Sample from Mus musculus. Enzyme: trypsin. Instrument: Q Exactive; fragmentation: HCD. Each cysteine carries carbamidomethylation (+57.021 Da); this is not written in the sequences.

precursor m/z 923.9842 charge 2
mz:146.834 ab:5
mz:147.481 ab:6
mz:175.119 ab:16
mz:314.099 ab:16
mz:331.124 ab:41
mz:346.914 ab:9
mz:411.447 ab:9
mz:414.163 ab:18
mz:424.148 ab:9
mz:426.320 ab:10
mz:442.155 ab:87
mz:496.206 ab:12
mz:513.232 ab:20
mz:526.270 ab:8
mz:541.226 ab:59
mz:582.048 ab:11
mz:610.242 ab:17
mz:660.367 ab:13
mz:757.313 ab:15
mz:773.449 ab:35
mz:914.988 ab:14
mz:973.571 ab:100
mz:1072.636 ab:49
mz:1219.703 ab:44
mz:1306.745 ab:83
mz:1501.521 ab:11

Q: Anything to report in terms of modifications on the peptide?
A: Yes. Modification list: cyclisation to pyroglutamate on the N-terminus.

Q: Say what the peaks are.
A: 175.119 y1 | 660.367 y5 | 773.449 y6 | 973.571 y8 | 1072.636 y9 | 1219.703 y10 | 1306.745 y11 | 314.099 b3 | 442.155 b4 | 541.226 b5 | 424.148 b4-H2O | 610.242 b6-H2O | 757.313 b7-H2O | 414.163 a4 | 513.232 a5 | 331.124 SDQ internal

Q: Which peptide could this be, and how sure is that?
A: (pyro)-QSDQVSFVSLIEDLKR
Conf.: 99%